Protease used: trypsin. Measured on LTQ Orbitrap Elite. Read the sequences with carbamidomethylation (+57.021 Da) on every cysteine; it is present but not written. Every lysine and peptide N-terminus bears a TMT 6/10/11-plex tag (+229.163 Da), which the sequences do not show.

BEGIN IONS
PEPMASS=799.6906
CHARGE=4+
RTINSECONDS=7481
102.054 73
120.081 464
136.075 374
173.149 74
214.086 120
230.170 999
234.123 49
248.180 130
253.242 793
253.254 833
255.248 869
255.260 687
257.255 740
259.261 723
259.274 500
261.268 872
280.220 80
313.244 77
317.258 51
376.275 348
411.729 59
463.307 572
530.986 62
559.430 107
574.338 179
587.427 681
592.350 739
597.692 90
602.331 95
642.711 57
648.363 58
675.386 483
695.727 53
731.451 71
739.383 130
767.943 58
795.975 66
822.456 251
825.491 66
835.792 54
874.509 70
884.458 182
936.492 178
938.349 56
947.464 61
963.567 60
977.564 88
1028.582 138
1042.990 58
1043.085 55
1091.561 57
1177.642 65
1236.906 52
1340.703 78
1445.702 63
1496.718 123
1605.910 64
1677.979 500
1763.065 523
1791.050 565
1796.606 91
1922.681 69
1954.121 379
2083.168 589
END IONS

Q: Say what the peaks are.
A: y1 +K = 376.28 | y2 +S = 463.31 | y3 +E = 592.35 | y4 +M[+15.9949] = 739.38 | b1 +K = 587.43 | b7²⁺ = 731.45 | b8²⁺ +E = 795.98 | b8³⁺ = 530.99 | b9 +S = 1677.98 | b10 +L = 1791.05 | b10³⁺ = 597.69 | b11 +Y = 1954.12 | b11²⁺ = 977.56 | b12 +E = 2083.17 | y3-H2O = 574.34 | y4-CH4SO = 675.39 | y5-CH4SO = 822.46 | y6-CH4SO = 936.49 | a1 = 559.43 | a10 = 1763.07 | int KDE = 602.33 | imm. E = 102.05 | imm. F = 120.08 | imm. Y = 136.08 | intact tag = 230.17

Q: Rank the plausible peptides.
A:
#1 KPFSAKDESLYEINFM[+15.9949]ESK [confident]

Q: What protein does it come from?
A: Dolichyl-diphosphooligosaccharide--protein glycosyltransferase subunit 2 (MGAL_10B046486, A0A8B6DX16), residues 319 to 337.